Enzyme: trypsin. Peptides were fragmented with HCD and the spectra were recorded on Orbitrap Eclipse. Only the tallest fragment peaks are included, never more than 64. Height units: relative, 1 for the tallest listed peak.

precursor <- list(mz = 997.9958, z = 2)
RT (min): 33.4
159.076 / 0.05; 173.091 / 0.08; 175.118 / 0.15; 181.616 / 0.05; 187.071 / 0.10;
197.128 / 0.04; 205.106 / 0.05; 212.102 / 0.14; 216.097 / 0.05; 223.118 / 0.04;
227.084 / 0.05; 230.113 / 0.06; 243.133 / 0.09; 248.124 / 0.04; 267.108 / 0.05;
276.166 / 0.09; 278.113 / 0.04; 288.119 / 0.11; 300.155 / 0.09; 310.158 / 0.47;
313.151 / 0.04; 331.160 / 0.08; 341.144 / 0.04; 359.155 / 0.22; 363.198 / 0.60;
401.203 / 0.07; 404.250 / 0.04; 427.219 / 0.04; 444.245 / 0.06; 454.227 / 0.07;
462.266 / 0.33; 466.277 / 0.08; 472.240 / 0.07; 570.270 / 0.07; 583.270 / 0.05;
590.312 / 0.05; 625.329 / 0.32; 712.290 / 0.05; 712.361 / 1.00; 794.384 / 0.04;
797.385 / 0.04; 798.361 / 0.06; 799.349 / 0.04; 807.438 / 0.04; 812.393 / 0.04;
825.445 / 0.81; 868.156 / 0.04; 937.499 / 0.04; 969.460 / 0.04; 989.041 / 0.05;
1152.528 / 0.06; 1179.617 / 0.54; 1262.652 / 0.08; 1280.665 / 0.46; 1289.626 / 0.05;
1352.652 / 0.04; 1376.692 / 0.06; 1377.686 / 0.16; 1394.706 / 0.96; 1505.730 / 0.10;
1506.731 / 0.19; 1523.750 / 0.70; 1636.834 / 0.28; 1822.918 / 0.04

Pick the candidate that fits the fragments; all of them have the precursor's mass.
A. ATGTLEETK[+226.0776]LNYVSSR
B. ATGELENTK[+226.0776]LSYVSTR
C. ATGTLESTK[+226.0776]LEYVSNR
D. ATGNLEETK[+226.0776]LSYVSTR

Option B.

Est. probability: 0.90
Ion assignments:
y1	175.118
y2	276.166
y3	363.198
y4	462.266
y5	625.329
y6	712.361
y7	825.445
y8	1179.617
y8^2+	590.312
y9	1280.665
y10	1394.706
y11	1523.750
y12	1636.834
b2	173.091
b3	230.113
b4	359.155
b5	472.240
y7-18	807.438
y9-18	1262.652
y10-18	1376.692
y10-17	1377.686
y11-18	1505.730
y11-17	1506.731
b3-18	212.102
b4-18	341.144
b5-18	454.227
b6-18	583.270
b8-18	798.361
b8-17	799.349
b9-18	1152.528
b11-18	1352.652
a4	331.160
a5	444.245
int(TG)	159.076
int(GE)	187.071
int(NT)	216.097
int(EL)	243.133
int(TGE)	288.119
int(GEL)	300.155
int(TGEL)	401.203
int(NTK[+226.0776])	570.270